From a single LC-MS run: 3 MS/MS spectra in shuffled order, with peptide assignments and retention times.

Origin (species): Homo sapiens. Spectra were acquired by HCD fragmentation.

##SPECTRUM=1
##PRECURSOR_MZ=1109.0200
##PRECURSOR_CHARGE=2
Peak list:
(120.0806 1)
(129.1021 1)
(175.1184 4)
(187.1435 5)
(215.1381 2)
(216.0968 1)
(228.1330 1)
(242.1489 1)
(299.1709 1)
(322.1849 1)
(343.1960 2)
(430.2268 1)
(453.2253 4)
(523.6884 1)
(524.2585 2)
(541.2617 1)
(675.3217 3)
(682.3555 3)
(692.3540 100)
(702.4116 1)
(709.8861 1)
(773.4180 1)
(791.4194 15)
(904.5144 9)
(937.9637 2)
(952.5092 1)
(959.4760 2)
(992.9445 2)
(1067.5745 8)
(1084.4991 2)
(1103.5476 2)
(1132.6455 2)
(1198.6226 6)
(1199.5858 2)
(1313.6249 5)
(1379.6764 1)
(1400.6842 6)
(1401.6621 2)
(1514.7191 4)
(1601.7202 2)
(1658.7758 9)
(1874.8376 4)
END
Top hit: TLQSEGSNSDMYLVPAAMFR
Confidence: confident
Interpreted peaks: y6 (692.3540), y7 (791.4194), y8 (904.5144), y15 (1658.7758), y9 (1067.5745), y12 (1400.6842), y10 (1198.6226), y11 (1313.6249), a2 (187.1435), y3 (453.2253), y1 (175.1184), y17 (1874.8376), y13 (1514.7191), y6-NH3 (675.3217), b2 (215.1381), y14 (1601.7202), b3 (343.1960), y18-H2O++ (992.9445), y4 (524.2585), imm(F) (120.0806), int(LQ) (242.1489), y2 (322.1849), b4 (430.2268), b5-H2O (541.2617), int(QS) (216.0968)
Retention time: 50.0 min

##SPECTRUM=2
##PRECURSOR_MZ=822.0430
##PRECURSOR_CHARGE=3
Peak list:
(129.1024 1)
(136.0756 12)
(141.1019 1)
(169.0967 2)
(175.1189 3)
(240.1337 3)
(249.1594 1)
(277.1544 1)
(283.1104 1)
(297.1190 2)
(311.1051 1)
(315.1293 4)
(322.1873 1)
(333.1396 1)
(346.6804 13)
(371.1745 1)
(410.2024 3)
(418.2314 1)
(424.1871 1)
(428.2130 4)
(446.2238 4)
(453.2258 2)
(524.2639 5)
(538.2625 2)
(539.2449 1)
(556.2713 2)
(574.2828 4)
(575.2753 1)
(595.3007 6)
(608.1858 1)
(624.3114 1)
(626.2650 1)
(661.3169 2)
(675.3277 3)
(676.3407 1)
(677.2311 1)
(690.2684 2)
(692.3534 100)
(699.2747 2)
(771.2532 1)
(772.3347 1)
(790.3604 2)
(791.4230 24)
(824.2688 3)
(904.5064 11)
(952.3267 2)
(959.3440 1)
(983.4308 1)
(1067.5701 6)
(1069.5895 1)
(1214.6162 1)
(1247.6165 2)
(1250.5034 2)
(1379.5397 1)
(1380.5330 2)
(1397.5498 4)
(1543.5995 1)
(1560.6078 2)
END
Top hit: GSSTLQSEGSNSDM(ox)YLVPAAMFR
Confidence: confident
Interpreted peaks: y6 (692.3534), y7 (791.4230), y6++ (346.6804), imm(Y) (136.0756), y8 (904.5064), y5 (595.3007), y9 (1067.5701), y4 (524.2639), b5-H2O (428.2130), b6 (574.2828), b14 (1397.5498), b5 (446.2238), b4-H2O (315.1293), y6-NH3 (675.3277), y1 (175.1189), int(PAA) (240.1337), b6-H2O (556.2713), b14-NH3 (1380.5330), b13 (1250.5034), b8 (790.3604), int(PA) (169.0967), y3 (453.2258), b15 (1560.6078), b7 (661.3169), y2 (322.1873), int(M(ox)YL) (424.1871), int(YL) (277.1544), int(PA-CO) (141.1019), a5 (418.2314), int(M(ox)Y-CO) (283.1104), int(YL-CO) (249.1594), int(M(ox)Y) (311.1051), int(PAAM) (371.1745), b14-H2O (1379.5397), b4 (333.1396)
Retention time: 46.8 min

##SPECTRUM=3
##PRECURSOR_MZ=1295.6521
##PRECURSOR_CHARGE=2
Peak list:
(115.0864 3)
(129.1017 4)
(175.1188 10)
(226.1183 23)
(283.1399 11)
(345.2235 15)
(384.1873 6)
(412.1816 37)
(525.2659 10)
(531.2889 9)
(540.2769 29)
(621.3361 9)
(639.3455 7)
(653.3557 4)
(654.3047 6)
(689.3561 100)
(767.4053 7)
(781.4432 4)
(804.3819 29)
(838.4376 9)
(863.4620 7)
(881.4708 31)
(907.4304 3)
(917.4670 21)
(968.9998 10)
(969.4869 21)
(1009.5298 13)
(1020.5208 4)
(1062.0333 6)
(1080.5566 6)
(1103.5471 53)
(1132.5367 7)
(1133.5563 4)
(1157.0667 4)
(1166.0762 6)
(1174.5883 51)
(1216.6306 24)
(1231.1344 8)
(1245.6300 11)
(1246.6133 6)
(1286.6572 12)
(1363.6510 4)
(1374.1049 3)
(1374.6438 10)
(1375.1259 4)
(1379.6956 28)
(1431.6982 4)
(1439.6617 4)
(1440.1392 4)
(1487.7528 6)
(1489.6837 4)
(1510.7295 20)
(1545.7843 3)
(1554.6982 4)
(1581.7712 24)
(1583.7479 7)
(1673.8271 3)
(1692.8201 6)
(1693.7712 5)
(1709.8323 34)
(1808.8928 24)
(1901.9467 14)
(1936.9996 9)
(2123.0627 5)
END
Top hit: (ac)-SLPQGEKVQAMYIWIDGTGEGLR
Confidence: confident
Interpreted peaks: y7 (689.3561), y10 (1103.5471), y21++ (1174.5883), int(PQGE) (412.1816), y15 (1709.8323), b8 (881.4708), int(PQGEK) (540.2769), y8 (804.3819), y12 (1379.6956), y11 (1216.6306), y16 (1808.8928), y14 (1581.7712), int(PQ) (226.1183), y9 (917.4670), y13 (1510.7295), y3 (345.2235), b16 (1901.9467), b9 (1009.5298), p-H2O++ (1286.6572), int(PQG) (283.1399), y17++ (968.9998), b5 (525.2659), y1 (175.1188), y5 (531.2889), y17 (1936.9996), y22++ (1231.1344), b8-H2O (863.4620), int(PQGEKV) (639.3455), y19++ (1062.0333), b6 (654.3047), y21-NH3++ (1166.0762), b10 (1080.5566), b13 (1487.7528), y19 (2123.0627), b14 (1673.8271)
Retention time: 52.6 min